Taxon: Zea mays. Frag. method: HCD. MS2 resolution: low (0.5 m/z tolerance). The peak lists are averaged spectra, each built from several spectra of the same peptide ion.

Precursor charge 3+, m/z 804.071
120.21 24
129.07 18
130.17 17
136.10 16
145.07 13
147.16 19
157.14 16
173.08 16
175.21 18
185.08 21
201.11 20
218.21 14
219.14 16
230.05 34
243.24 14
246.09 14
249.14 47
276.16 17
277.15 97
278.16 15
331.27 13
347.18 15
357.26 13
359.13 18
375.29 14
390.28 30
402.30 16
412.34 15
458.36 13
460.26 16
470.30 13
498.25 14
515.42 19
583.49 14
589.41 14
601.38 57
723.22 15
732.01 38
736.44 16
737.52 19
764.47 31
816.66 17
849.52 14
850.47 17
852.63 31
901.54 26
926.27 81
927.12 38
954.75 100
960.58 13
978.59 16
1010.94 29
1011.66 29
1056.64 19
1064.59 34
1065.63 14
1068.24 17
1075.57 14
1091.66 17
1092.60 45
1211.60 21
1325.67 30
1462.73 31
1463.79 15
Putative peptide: FELLGFAAVHNFYHYPESIR
Confidence: almost certain
Competing matches: nothing close
Calculated monoisotopic mass: 2409.1906 Da
Cleavages seen: 15 of 19
Protein match: Histone acetyltransferase type B catalytic subunit (HAT1, Q8LPU4)
Location: 217-236
Organism: Zea mays
Order not shown by the fragments: F1-E2, P16-E17, S18-I19
Assigned peaks:
120.21 24 imm(F)
129.07 18 unassigned
130.17 17 unassigned
136.10 16 imm(Y)
145.07 13 unassigned
147.16 19 unassigned
157.14 16 y1-H2O
173.08 16 unassigned
175.21 18 y1
185.08 21 unassigned
201.11 20 unassigned
218.21 14 unassigned
219.14 16 unassigned
230.05 34 unassigned
243.24 14 unassigned
246.09 14 unassigned
249.14 47 a2
276.16 17 unassigned
277.15 97 b2
278.16 15 unassigned
331.27 13 unassigned
347.18 15 unassigned
357.26 13 y3-H2O
359.13 18 unassigned
375.29 14 y3
390.28 30 b3
402.30 16 unassigned
412.34 15 unassigned
458.36 13 unassigned
460.26 16 unassigned
470.30 13 unassigned
498.25 14 unassigned
515.42 19 unassigned
583.49 14 unassigned
589.41 14 unassigned
601.38 57 y5
723.22 15 unassigned
732.01 38 y11²⁺
736.44 16 unassigned
737.52 19 unassigned
764.47 31 y6
816.66 17 unassigned
849.52 14 b8
850.47 17 unassigned
852.63 31 y14²⁺
901.54 26 y7
926.27 81 y15²⁺
927.12 38 unassigned
954.75 100 y16²⁺
960.58 13 unassigned
978.59 16 unassigned
1010.94 29 y17²⁺
1011.66 29 unassigned
1056.64 19 unassigned
1064.59 34 y8
1065.63 14 y8+i
1068.24 17 unassigned
1075.57 14 unassigned
1091.66 17 unassigned
1092.60 45 unassigned
1211.60 21 y9
1325.67 30 y10
1462.73 31 y11
1463.79 15 y11+i